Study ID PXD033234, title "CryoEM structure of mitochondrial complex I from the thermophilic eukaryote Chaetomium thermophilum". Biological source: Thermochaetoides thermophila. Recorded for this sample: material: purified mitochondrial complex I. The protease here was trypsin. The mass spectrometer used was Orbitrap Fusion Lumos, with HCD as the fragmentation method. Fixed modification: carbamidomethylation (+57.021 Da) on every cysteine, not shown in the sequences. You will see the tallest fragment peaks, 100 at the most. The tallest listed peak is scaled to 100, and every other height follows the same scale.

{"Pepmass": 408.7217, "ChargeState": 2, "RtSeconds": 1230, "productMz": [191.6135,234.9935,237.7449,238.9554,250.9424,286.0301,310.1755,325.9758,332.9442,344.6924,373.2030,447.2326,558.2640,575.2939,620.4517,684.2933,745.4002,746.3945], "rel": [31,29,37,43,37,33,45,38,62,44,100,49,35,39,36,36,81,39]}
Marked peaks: y2 (310.1755); y3 (447.2326); y4 (575.2939); y5^2 (344.6924); y6 (745.4002); y6^2 (373.2030); y4-NH3 (558.2640)
Leading candidate: AGLQHYK
Probability correct: 0.99
PTMs: none
Precursor mass error: -0.2 ppm
Bonds covered: 5 of 6
Species: Chaetomium thermophilum
Precursor neutral mass: 815.429 Da
Order taken from the database: Y6-K7